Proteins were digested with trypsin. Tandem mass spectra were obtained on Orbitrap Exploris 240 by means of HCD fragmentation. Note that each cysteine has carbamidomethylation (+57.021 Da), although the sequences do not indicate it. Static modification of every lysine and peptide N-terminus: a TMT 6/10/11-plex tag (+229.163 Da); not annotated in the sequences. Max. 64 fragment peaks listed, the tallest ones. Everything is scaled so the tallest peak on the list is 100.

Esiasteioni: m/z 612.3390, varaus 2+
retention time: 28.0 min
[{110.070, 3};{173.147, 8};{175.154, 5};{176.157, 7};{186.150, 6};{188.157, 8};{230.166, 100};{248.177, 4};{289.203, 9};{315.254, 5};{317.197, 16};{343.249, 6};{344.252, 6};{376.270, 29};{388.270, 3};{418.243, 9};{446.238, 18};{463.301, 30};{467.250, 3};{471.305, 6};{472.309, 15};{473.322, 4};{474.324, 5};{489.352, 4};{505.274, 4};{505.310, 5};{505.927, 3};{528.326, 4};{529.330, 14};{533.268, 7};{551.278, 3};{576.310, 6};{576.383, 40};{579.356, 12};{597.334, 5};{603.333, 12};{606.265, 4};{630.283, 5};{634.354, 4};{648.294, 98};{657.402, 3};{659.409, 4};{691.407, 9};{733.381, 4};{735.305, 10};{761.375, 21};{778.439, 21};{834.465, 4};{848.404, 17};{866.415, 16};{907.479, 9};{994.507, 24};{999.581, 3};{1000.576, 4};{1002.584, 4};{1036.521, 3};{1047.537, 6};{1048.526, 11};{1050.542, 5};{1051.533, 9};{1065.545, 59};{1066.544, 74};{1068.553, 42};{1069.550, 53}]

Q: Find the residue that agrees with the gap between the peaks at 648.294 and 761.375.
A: With a residue mass of 113.084, leucine or isoleucine (L/I) matches the gap of 113.081.

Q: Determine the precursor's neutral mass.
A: Result 1222.663 Da; calc: (m/z − 1.00728) × 2.

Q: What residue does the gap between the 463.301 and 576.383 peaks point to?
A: The step is 113.082; leucine or isoleucine (L/I) has residue mass 113.084 and matches it.

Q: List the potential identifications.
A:
* SESDISK - confident, 99%

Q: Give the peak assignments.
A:
| m/z | ion |
|---|---|
| 230.17 | whole tag |
| 648.29 | b4+ |
| 576.38 | y3+ |
| 463.30 | y2+ |
| 376.27 | y1+ |
| 761.38 | b5+ |
| 778.44 | y5+ |
| 446.24 | b2+ |
| 848.40 | b6+ |
| 317.20 | b1+ |
| 603.33 | p-H2O++ |
| 691.41 | y4+ |
| 418.24 | a2+ |
| 907.48 | y6+ |
| 289.20 | a1+ |
| 533.27 | b3+ |
| 630.28 | b4-H2O+ |
| 733.38 | a5+ |
| 505.27 | a3+ |

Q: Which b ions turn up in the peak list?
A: b1, b2, b3, b4, b5 and b6.

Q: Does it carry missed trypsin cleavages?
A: No, none.

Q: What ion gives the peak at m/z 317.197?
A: The peak at m/z 317.197 is assigned to b1+, which represents the first residue (S), charge 1+.

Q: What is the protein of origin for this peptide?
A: Cortactin-binding protein 2 (Cttnbp2, B9EJA2), residues 1528 to 1534; the same sequence is also encoded elsewhere (other genes: 1).